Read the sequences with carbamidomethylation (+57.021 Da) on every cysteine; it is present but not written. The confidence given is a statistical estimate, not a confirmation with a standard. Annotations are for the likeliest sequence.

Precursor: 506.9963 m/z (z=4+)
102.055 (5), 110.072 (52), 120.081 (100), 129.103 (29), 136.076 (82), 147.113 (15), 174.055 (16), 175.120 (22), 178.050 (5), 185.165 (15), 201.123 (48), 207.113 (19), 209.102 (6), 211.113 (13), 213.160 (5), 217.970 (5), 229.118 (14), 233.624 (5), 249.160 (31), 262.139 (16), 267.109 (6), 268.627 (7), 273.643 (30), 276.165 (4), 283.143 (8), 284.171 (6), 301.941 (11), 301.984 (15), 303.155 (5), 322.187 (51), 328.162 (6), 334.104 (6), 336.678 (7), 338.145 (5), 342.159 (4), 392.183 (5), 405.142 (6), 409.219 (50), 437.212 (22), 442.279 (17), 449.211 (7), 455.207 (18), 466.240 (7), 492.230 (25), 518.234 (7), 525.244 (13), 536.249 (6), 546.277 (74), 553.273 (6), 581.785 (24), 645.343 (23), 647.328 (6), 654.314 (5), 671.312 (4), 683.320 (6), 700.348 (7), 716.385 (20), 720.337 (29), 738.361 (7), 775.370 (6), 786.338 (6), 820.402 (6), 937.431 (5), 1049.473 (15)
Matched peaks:
- 175.120: y1
- 322.187: y2
- 409.219: y3
- 546.277: y4
- 273.643: y4++
- 645.343: y5
- 716.385: y6
- 1049.473: y8
- 525.244: y8++
- 581.785: y9++
- 466.240: b4
- 233.624: b4++
- 553.273: b5
- 654.314: y10-H2O++
- 449.211: b4-NH3
- 536.249: b5-NH3
- 268.627: b5-NH3++
- 683.320: b6-NH3
- 342.159: b6-NH3++
- 201.123: int. LD-CO
- 229.118: int. LD
- 267.109: int. EH
- 334.104: int. DW(diox)
- 338.145: int. AEH
- 392.183: int. YLD
- 405.142: int. DW(diox)A
- 102.055: Imm-E
- 110.072: Imm-H
- 120.081: Imm-F
- 136.076: Imm-Y
First choice: KAEHSFYLDW(diox)AVHSFR
Conf.: probable, 90%
Runners-up: nothing close
Modified residues: dioxidation on W10 | Chemical formula: C94H129N25O26 | Mass error: +1.0 ppm | Bonds covered: 10 of 15 | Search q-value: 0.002 | Measured neutral mass: 2023.956 Da

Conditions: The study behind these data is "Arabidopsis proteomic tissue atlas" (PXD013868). The biological source of the sample is Arabidopsis thaliana. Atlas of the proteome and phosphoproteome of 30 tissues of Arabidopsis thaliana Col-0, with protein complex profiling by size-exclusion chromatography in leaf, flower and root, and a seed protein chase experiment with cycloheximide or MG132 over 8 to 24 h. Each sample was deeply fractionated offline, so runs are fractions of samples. Sample details: strain: Columbia-0; genotype: wild type. Protease: trypsin. How were the spectra acquired? On Q Exactive HF, using HCD.